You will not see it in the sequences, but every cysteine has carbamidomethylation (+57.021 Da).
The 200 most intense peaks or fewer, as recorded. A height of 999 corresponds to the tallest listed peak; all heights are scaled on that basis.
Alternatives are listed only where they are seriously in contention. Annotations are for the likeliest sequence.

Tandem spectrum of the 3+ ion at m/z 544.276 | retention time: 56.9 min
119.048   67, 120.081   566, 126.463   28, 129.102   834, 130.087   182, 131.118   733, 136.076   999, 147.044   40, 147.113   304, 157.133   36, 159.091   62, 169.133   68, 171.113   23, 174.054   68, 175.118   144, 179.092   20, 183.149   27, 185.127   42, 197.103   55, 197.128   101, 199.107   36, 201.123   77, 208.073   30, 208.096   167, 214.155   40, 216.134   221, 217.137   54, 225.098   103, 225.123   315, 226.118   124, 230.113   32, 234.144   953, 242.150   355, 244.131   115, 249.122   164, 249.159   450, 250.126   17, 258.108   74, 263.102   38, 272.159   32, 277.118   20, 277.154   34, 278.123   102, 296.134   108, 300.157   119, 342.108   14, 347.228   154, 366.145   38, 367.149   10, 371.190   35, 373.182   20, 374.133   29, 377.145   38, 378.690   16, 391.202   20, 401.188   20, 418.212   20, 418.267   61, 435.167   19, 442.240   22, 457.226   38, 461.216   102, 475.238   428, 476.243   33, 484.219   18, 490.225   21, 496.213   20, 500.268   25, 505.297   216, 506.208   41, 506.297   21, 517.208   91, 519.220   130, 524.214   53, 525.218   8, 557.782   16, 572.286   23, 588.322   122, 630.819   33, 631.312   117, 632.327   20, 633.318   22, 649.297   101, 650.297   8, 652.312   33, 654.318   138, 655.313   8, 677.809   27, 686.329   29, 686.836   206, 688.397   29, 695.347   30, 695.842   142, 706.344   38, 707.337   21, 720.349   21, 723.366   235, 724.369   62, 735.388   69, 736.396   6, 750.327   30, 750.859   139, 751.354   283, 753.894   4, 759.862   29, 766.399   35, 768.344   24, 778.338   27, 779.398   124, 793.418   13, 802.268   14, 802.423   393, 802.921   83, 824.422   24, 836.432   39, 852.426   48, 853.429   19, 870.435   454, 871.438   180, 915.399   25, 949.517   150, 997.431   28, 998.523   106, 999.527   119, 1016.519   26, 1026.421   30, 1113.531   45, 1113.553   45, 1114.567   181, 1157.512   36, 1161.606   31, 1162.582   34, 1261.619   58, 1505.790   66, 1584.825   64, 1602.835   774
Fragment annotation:
  147.113 y1
  234.144 y2
  347.228 y3
  418.267 y4
  505.297 y5
  723.366 y6
  870.435 y7
  998.523 y8
  1113.553 y9
  630.819 y10^2+
  695.347 y11^2+
  242.150 b2
  371.190 b3
  129.102 y1-18
  130.087 y1-17
  216.134 y2-18
  201.123 y4-17^2+
  706.344 y6-17
  852.426 y7-18
  686.329 y11-18^2+
  750.859 y12-17^2+
  225.123 b2-17
  214.155 a2
  272.159 int SAI
  377.145 int W[Dioxidation]SA
  490.225 int W[Dioxidation]SAI
  524.214 int FW[Dioxidation]SA
  120.081 Imm-F
  159.091 Imm-W
  217.137 y2-18 isotope
  506.297 y5 isotope
  525.218 int FW[Dioxidation]SA isotope
  724.369 y6 isotope
  853.429 y7-18 isotope
  871.438 y7 isotope
  999.527 y8 isotope
Potential peptides:
#1 LQEFDKFW[Dioxidation]SAISK, 0.90
Molecular formula: C76H111N17O23
Explained intensity: 40%
Backbone bonds with an ion: 11 of 12
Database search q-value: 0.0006
Protein match: Bet v1-like protein (SMACR_00808, A0A8S8ZYQ9)
Position in protein: 33-45

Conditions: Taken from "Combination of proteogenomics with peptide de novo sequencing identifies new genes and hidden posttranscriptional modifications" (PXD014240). This one is from Sordaria macrospora. The sample: strain: R19027 (wild type); genotype: wild type; genome: PRJNA391581; material: mycelium; time: 7 days; medium: BMM liquid medium; method: trypsin digestion, pH 8. Digestion was done with trypsin.